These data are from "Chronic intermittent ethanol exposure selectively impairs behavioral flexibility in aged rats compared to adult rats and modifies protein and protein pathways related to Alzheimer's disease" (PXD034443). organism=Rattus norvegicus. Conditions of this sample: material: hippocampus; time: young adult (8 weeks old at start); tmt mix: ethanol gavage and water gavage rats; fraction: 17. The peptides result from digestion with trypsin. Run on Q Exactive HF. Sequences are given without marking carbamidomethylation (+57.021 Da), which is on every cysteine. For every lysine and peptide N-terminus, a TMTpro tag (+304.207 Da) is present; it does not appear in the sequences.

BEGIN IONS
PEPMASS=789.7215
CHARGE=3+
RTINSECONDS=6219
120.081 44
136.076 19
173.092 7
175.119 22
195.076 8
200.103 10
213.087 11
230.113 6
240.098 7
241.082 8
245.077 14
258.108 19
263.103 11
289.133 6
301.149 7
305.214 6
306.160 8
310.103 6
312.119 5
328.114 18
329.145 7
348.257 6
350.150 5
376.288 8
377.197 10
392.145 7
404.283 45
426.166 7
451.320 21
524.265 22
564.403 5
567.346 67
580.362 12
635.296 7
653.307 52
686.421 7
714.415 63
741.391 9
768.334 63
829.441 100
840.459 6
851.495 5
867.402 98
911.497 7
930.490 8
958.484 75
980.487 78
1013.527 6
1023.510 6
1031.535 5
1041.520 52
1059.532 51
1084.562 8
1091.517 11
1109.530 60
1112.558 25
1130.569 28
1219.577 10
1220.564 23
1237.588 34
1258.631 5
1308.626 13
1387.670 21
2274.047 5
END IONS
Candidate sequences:
1. VYFDETAQEIVDEFAMR, 0.99
Mods: only the fixed ones
Molecular formula: C100[13C]7H160N22[15N]2O34S
Error: +0.1 ppm
Share of listed intensity explained: 89%
Cleavages seen: 16 of 16
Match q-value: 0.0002
Neutral mass: 2366.143 Da
Order taken from the database: none
Fragment annotation: 829.441 b4, 867.402 y7, 980.487 y8, 958.484 b5, 567.346 b2, 714.415 b3, 768.334 y6, 1109.530 y9, 653.307 y5, 1041.520 b6-H2O, 1059.532 b6, 404.283 b1, 120.081 imm. F, 1237.588 y10, 1130.569 b7, 1112.558 b7-H2O, 1220.564 y10-NH3, 524.265 y4, 175.119 y1, 1387.670 b9, 258.108 int(QE), 136.076 imm. Y, 245.077 int(DE), 1308.626 y11, 263.103 int(FD), 1091.517 y9-H2O, 200.103 int(AQ), 1219.577 y10-H2O, 377.197 y3, 376.288 a1, 306.160 y2, 930.490 a5, 426.166 int(YFD), 392.145 int(FDE), 240.098 int(QE-H2O), 173.092 int(TA), 686.421 a3, 301.149 int(TAQ), 329.145 int(AQE), 635.296 y5-H2O, 305.214 whole tag, 289.133 y2-NH3, 230.113 int(QE-CO), 1258.631 b8, 1031.535 a6